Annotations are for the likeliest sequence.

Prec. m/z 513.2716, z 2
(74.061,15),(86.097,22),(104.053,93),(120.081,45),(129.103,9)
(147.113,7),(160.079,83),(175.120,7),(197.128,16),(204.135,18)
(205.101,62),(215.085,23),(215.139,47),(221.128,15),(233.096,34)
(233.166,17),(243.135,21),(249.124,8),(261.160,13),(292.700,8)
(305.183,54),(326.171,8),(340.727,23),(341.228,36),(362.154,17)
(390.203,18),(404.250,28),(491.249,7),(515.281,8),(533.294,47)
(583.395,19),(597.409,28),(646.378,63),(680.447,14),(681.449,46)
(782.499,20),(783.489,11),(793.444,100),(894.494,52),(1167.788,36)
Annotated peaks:
147.113 → y1 +K
204.135 → y2 +G
305.183 → y3 +T
404.250 → y4 +V
533.294 → y5 +E
646.378 → y6 +L
793.444 → y7 +F
894.494 → y8 +T
233.096 → b2 +MT
129.103 → y1-H2O
515.281 → y5-H2O
215.085 → b2-H2O
362.154 → b3-H2O
205.101 → a2
215.139 → LE-CO internal
221.128 → TF-CO internal
233.166 → FL-CO internal
243.135 → LE internal
249.124 → TF internal
261.160 → FL internal
390.203 → FLE internal
491.249 → TFLE internal
74.061 → Imm-T
86.097 → Imm-L/I
104.053 → Imm-M
120.081 → Imm-F
Interpretation: MTFLEVTGK
Conf.: 0.99
Alternatives: none
PTMs: none | Molecular formula: C46H76N10O14S | Monoisotopic mass: 1024.5263 Da | Mass error: +2.3 ppm | Share of listed intensity explained: 70% | Cleavages seen: 8 of 8 | Residues the ladder does not order: none

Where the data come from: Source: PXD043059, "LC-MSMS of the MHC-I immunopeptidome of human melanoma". This one is from Homo sapiens. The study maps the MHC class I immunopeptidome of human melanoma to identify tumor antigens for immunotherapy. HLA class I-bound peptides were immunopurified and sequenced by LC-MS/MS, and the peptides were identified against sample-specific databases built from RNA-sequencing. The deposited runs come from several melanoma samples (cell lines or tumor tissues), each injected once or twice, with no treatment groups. Sample details: extract: MHC class I immunoprecipitated peptides. Enzyme field: none; sample not digested. Source instrument: orbitrap.